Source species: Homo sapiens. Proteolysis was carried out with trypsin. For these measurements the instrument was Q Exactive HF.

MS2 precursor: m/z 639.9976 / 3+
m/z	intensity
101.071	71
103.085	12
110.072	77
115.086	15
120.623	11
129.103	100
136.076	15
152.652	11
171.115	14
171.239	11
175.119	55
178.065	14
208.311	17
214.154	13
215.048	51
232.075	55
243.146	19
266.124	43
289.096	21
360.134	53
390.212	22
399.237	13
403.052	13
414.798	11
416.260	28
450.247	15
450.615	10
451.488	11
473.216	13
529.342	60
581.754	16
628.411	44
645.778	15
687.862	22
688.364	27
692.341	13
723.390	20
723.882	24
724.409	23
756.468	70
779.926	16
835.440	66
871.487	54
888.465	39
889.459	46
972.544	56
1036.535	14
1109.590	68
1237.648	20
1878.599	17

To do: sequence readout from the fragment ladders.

Precursor neutral mass is 1916.971 Da (m/z 639.9976, charge state 3+).

y series, read from the C-terminus, beginning at water plus a proton (19.018):
y1 175.119: +156.101 = R
y3 416.260: +241.141 = possibly L/I + Q (order not shown)
y4 529.342: +113.082 = L/I
y5 628.411: +99.069 = V
y6 756.468: +128.057 = Q
y7 871.487: +115.019 = D
y8 972.544: +101.057 = T
y9 1109.590: +137.046 = H
y10 1237.648: +128.058 = Q
MH+ exceeds the last y ion by 680.33, corresponding to a gap, not read here

b series, N-terminal residue first, counted from a proton (1.007):
b2 232.075: +231.068 = possibly A + C(+57.02) (order not shown)
b3 360.134: +128.059 = Q
b4 473.216: +113.082 = L/I

b 473.216 plus y 1237.648 differs from the neutral mass plus two protons by 208.12 = a gap, not read here

Sequence with mass gaps: [231.068 Da]QL[208.12 Da]QHTDQVL[241.141 Da]R. Each L may be isoleucine.

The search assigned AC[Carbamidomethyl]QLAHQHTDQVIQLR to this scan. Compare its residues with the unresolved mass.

231.068: AC[Carbamidomethyl], 231.068 by calculation
208.12: AH, 208.096 by calculation
241.141: QL, 241.143 by calculation
Calculated mass 1916.964 Da; observed 1916.971 Da.

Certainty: confident, 99%
Assigned peaks: 110.072: imm. H; 101.071: imm. Q; 756.468: y6; 1109.590: y9; 835.440: y14-NH3^2+; 529.342: y4; 972.544: y8; 175.119: y1; 232.075: b2; 871.487: y7; 360.134: b3; 628.411: y5; 266.124: internal HQ; 416.260: y3; 688.364: y11^2+ isotope; 687.862: y11^2+; 289.096: internal C[Carbamidomethyl]Q; 723.390: y12^2+; 1237.648: y10; 779.926: y13^2+; 581.754: b10^2+; 450.247: internal QLAH; 645.778: b11^2+; 399.237: y3-NH3; 473.216: b4